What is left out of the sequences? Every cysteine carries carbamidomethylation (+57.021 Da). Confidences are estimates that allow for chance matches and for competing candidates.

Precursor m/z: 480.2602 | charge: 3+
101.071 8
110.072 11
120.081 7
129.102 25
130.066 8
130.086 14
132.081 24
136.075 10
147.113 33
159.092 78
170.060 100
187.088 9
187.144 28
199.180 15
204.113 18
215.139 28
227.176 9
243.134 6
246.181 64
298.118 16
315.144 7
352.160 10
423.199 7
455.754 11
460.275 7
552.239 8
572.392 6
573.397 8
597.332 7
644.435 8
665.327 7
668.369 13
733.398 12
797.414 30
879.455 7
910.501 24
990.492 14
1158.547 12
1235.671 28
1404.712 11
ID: WQTLIEAHVDVK
Conf.: firm, 99%
Modifications: none; Elemental formula: C66H103N17O19; Calculated monoisotopic mass: 1437.7616 Da; Matched intensity: 64%; Cleavages seen: 8 of 11; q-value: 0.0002
Identified fragments:
101.071 8 Q immonium
110.072 11 H immonium
120.081 7 ?
129.102 25 y1-H2O
130.066 8 ?
130.086 14 y1-NH3
132.081 24 ?
136.075 10 ?
147.113 33 y1
159.092 78 W immonium
170.060 100 ?
187.088 9 ?
187.144 28 int. TL-CO
199.180 15 int. LI-CO
204.113 18 ?
215.139 28 int. TL
227.176 9 int. LI
243.134 6 int. IE
246.181 64 y2
298.118 16 b2-NH3
315.144 7 b2
352.160 10 int. HVD
423.199 7 int. AHVD
455.754 11 y8++
460.275 7 y4
552.239 8 ?
572.392 6 ?
573.397 8 ?
597.332 7 y5
644.435 8 ?
665.327 7 ?
668.369 13 y6
733.398 12 ?
797.414 30 y7
879.455 7 ?
910.501 24 y8
990.492 14 ?
1158.547 12 ?
1235.671 28 y11-NH3
1404.712 11 ?

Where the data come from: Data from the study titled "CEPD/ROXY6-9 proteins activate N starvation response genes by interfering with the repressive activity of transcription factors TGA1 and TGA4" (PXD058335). Organism: Arabidopsis thaliana. Sample conditions: strain: Col-0; material: root; treatment: biotin 150 µM, 1 h; extract: streptavidin pull-down of biotinylated proteins. The digestion used trypsin. MS used: Q Exactive HF. Fragment m/z values are singly charged equivalents where a charge could be assigned, and as recorded otherwise.